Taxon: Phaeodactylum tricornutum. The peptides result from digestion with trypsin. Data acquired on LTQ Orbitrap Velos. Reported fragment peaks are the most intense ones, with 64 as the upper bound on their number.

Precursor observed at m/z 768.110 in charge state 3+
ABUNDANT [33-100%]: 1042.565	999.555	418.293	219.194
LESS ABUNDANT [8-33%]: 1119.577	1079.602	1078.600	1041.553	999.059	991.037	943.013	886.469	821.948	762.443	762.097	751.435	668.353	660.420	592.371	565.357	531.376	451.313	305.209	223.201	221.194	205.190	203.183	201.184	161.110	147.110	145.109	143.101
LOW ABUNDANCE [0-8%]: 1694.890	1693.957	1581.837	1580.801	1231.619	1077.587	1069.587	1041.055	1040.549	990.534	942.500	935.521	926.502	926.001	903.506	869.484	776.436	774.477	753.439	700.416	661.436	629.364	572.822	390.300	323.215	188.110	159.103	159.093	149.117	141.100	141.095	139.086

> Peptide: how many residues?
Number of residues: 12.

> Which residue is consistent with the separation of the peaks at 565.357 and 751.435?
Observed 186.078, residue mass 186.079, matched to tryptophan (W).

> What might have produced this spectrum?
[iTRAQ8plex]-LLEGGETDK[iTRAQ8plex]WNK[iTRAQ8plex]
Chance of being right: 99%

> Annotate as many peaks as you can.
159.093 -> W immonium, 305.209 -> cleaved tag, 390.300 -> a1, 418.293 -> b1, 451.313 -> y1, 531.376 -> b2, 565.357 -> y2, 592.371 -> y4 2+, 660.420 -> b3, 751.435 -> y3, 762.097 -> parent-H2O 3+, 776.436 -> b9 2+, 821.948 -> y9 2+, 869.484 -> b10 2+, 886.469 -> y10 2+, 903.506 -> b6, 926.502 -> b11 2+, 943.013 -> y11 2+, 1119.577 -> b8

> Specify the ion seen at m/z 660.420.
For m/z 660.420, the assignment is b3: the first 3 residues (LLE), charge 1+.

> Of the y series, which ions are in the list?
y1, y2, y3, y4, y9, y10 and y11.

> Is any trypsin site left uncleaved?
1 in total, after K9.